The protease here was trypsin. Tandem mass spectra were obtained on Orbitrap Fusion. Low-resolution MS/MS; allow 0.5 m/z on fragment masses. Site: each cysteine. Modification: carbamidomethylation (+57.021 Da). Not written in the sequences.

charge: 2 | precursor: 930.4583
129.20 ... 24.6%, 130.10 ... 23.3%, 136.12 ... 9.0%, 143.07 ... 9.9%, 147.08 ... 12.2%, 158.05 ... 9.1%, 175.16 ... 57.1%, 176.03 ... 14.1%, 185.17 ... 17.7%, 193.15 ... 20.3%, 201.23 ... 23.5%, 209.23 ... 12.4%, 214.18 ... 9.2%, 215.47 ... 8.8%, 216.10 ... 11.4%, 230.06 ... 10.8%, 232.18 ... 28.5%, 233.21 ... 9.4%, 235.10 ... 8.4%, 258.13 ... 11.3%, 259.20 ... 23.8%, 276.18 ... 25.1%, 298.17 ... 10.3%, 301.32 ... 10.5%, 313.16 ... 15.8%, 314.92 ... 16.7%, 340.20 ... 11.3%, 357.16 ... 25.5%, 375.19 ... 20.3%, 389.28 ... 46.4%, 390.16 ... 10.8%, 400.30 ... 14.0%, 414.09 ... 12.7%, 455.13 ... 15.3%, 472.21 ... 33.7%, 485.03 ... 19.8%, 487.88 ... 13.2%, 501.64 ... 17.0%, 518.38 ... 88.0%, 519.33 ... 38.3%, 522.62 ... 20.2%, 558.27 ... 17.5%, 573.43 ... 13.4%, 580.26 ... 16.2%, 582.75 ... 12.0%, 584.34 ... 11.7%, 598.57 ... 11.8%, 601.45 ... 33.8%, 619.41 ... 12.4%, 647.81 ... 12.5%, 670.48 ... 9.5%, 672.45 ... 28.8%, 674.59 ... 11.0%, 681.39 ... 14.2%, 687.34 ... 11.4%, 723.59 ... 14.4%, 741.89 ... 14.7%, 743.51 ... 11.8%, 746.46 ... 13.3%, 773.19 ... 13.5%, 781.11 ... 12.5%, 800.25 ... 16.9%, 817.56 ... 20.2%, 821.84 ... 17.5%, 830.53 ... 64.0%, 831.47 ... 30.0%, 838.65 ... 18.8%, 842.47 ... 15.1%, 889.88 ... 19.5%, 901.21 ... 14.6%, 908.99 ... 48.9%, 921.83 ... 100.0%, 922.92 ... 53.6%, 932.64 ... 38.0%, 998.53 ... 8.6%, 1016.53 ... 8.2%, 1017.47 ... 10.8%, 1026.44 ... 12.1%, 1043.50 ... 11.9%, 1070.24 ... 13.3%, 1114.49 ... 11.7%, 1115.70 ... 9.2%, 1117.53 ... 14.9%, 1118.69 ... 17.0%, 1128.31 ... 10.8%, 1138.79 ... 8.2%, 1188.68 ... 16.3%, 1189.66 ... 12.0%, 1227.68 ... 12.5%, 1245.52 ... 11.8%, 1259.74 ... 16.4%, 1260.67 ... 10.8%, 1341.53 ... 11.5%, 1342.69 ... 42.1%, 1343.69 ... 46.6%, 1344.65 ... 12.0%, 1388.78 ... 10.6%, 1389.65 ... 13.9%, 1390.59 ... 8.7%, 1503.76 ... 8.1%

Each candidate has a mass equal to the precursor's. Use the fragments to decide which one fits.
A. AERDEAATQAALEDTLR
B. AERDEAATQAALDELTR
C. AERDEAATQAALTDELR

B, that is, AERDEAATQAALDELTR. Count of matched b and y ions: 21 for A, 24 for B and 20 for C.

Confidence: 0.99
Peaks accounted for: prec-H2O++ at 921.83, y4+ at 518.38, y15++ at 830.53, y1+ at 175.16, y3+ at 389.28, b13+ at 1342.69, y4+ 13C at 519.33, b5+ at 601.45, b4+ at 472.21, b6+ at 672.45, b3+ at 357.16, y2+ at 276.18, y2-NH3+ at 259.20, b2+ at 201.23, y7+ at 817.56, y12+ at 1259.74, y11+ at 1188.68, y10+ at 1117.53, y6+ at 746.46, b12+ at 1227.68, y11+ 13C at 1189.66, b10+ at 1043.50, b7+ or y14-H2O++ at 743.51, b5-NH3+ at 584.34, b11+ at 1114.49, b3-NH3+ at 340.20, y12+ 13C at 1260.67, y3+ 13C at 390.16, y13+ at 1388.78, y9-H2O+ at 998.53, y9+ at 1016.53, y14+ at 1503.76